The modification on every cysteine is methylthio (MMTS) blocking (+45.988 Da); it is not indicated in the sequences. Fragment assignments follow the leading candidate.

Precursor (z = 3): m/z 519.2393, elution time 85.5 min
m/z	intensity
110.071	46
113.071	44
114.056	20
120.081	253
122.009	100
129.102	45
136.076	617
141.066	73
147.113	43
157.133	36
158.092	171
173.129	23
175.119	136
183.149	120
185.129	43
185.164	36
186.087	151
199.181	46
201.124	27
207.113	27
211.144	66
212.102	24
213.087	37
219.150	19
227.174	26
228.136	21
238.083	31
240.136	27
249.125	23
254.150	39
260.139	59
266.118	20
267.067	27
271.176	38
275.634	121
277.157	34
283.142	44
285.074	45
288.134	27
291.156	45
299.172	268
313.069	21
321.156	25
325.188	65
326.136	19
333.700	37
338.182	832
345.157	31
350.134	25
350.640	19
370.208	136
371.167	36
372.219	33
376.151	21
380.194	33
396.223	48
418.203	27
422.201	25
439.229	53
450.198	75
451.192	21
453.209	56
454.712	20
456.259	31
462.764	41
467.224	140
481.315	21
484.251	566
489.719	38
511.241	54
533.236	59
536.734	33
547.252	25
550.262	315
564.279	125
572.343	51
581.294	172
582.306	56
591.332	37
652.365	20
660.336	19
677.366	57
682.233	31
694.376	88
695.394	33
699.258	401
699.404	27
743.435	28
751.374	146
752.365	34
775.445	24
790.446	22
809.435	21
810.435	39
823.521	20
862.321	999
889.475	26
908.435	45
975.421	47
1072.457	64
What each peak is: y(1) 175.119, y(2) 338.182, y(3) 453.209, y(4) 550.262, y(4)^2+ 275.634, y(5) 699.258, y(5)^2+ 350.134, y(6) 862.321, y(8) 1072.457, y(8)^2+ 536.734, b(2) 186.087, b(3) 299.172, b(4) 370.208, b(5) 484.251, y(2)-NH3 321.156, y(4)-NH3 533.236, y(5)-NH3 682.233, b(5)-NH3 467.224, b(6)-NH3 564.279, b(7)-NH3 677.366, a(2) 158.092, a(3) 271.176, a(5) 456.259, internal-AL-CO 157.133, internal-PL-CO 183.149, internal-AL 185.129, internal-PL 211.144, internal-NP 212.102, internal-PD 213.087, internal-LY 277.157, internal-ANP 283.142, internal-YC-CO 285.074, internal-YC 313.069, internal-NPL 325.188, internal-PDY 376.151, internal-LANP 396.223, Imm-Y 136.076
Likeliest peptide: NALANPLYCPDYR
Estimated probability: 0.99
Mods: only the fixed ones
Matched intensity: 69%
Backbone bonds with an ion: 10 of 12
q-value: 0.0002
Protein match: Cytochrome b-c1 complex subunit 2, mitochondrial (Uqcrc2, P32551)
Location: 183-195
Species: Rattus norvegicus
Precursor neutral mass: 1554.696 Da

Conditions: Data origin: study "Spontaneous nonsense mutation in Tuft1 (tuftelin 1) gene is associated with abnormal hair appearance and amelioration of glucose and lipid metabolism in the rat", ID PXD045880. Species sampled: Rattus norvegicus. The sample: strain: BXH6 recombinant inbred; material: liver; genotype: wild type. The protease here was trypsin. Instrument used: Orbitrap Exploris 480. Fragmentation used: HCD.